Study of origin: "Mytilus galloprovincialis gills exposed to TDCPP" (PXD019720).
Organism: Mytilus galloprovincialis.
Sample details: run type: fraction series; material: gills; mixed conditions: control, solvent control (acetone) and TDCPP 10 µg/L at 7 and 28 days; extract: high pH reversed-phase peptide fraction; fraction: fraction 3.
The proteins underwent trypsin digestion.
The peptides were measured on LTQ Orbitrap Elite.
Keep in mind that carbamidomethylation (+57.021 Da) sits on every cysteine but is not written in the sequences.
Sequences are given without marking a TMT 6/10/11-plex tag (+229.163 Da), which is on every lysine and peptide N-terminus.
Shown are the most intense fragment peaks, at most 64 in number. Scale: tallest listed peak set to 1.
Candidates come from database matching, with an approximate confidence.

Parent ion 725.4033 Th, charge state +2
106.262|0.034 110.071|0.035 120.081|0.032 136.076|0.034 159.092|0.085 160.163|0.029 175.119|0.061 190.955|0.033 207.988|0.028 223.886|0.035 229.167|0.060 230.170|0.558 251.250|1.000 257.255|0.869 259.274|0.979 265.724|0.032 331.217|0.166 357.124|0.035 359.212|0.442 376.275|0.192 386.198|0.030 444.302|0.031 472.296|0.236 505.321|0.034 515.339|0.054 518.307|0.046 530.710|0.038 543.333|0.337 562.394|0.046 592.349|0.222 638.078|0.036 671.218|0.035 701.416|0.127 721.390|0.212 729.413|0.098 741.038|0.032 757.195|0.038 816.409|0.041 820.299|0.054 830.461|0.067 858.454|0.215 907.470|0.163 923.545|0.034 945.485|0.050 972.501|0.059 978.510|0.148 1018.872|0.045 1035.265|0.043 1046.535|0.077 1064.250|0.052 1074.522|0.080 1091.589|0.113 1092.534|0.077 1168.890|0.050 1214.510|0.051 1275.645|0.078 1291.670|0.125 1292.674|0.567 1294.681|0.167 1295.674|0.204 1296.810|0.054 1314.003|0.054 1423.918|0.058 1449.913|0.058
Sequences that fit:
- ELAWESEK, probability 99%
Elemental formula: C60[13C]8H106N12[15N]2O20 | Theoretical neutral mass: 1448.7917 Da | Precursor error: +0.2 ppm | Intensity explained: 40% | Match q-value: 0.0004 | Source protein: Cilia- and flagella-associated protein 44 (MGAL_10B009366, A0A8B6HGZ8) | Neutral mass: 1448.792 Da
Fragment matches:
106.262|0.034(n/a) 110.071|0.035(n/a) 120.081|0.032(n/a) 136.076|0.034(n/a) 159.092|0.085(immonium W) 160.163|0.029(n/a) 175.119|0.061(n/a) 190.955|0.033(n/a) 207.988|0.028(n/a) 223.886|0.035(n/a) 229.167|0.060(n/a) 230.170|0.558(whole tag) 251.250|1.000(n/a) 257.255|0.869(n/a) 259.274|0.979(n/a) 265.724|0.032(n/a) 331.217|0.166(a1) 357.124|0.035(n/a) 359.212|0.442(b1) 376.275|0.192(y1) 386.198|0.030(n/a) 444.302|0.031(a2) 472.296|0.236(b2) 505.321|0.034(y2) 515.339|0.054(a3) 518.307|0.046(n/a) 530.710|0.038(n/a) 543.333|0.337(b3) 562.394|0.046(n/a) 592.349|0.222(y3) 638.078|0.036(n/a) 671.218|0.035(n/a) 701.416|0.127(a4) 721.390|0.212(y4) 729.413|0.098(b4) 741.038|0.032(n/a) 757.195|0.038(n/a) 816.409|0.041(n/a) 820.299|0.054(n/a) 830.461|0.067(a5) 858.454|0.215(b5) 907.470|0.163(y5) 923.545|0.034(n/a) 945.485|0.050(b6) 972.501|0.059(n/a) 978.510|0.148(y6) 1018.872|0.045(n/a) 1035.265|0.043(n/a) 1046.535|0.077(a7) 1064.250|0.052(n/a) 1074.522|0.080(b7) 1091.589|0.113(y7) 1092.534|0.077(n/a) 1168.890|0.050(n/a) 1214.510|0.051(n/a) 1275.645|0.078(n/a) 1291.670|0.125(n/a) 1292.674|0.567(n/a) 1294.681|0.167(n/a) 1295.674|0.204(n/a) 1296.810|0.054(n/a) 1314.003|0.054(n/a) 1423.918|0.058(n/a) 1449.913|0.058(n/a)